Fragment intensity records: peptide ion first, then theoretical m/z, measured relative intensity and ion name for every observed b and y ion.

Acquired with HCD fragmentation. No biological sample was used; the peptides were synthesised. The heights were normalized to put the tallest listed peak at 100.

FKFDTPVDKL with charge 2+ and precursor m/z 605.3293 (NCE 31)
132.102 20 y(1)
260.197 21 y(2)
276.171 52 b(2)
375.224 15 y(3)
423.239 16 b(3)
531.795 31 y(9)++
538.266 11 b(4)
539.782 5 b(9)++
571.345 34 y(5)
639.314 11 b(5)
672.393 29 y(6)
787.420 18 y(7)
835.435 10 b(7)
934.488 100 y(8)
950.462 18 b(8)
1078.557 5 b(9)

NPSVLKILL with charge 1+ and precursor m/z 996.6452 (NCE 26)
398.203 16 b(4)
486.365 6 y(4)
511.287 22 b(5)
599.449 14 y(5)
639.382 27 b(6)
752.466 100 b(7)
865.551 56 b(8)

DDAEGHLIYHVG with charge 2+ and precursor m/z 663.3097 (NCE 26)
175.108 10 y(2)
231.061 10 b(2)
302.098 11 b(3)
312.167 16 y(3)
419.732 5 y(7)++
431.141 4 b(4)
448.243 9 y(8)++
475.230 14 y(4)
488.162 1 b(5)
512.764 6 y(9)++
548.283 22 y(10)++
576.259 100 b(10)++
588.314 12 y(5)
605.796 9 y(11)++
625.221 12 b(6)
625.794 41 b(11)++
701.398 9 y(6)
738.305 14 b(7)
838.457 5 y(7)
851.389 15 b(8)
895.478 10 y(8)
1014.453 26 b(9)
1024.521 3 y(9)
1095.558 1 y(10)
1151.512 6 b(10)

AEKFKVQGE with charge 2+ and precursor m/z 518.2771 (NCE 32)
148.060 20 y(1)
201.087 43 b(2)
205.082 37 y(2)
329.182 8 b(3)
333.140 25 y(3)
416.240 6 b(7)++
418.237 75 y(7)++
432.209 15 y(4)
476.250 18 b(4)
482.759 12 y(8)++
560.304 44 y(5)
703.414 12 b(6)
707.372 100 y(6)
831.472 15 b(7)
835.467 89 y(7)
888.494 6 b(8)

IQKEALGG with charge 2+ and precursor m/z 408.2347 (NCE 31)
133.061 96 y(2)
242.150 34 b(2)
246.145 14 y(3)
317.182 4 y(4)
446.225 4 y(5)
499.287 17 b(4)
570.325 39 b(5)
574.320 100 y(6)
683.409 6 b(6)
702.378 51 y(7)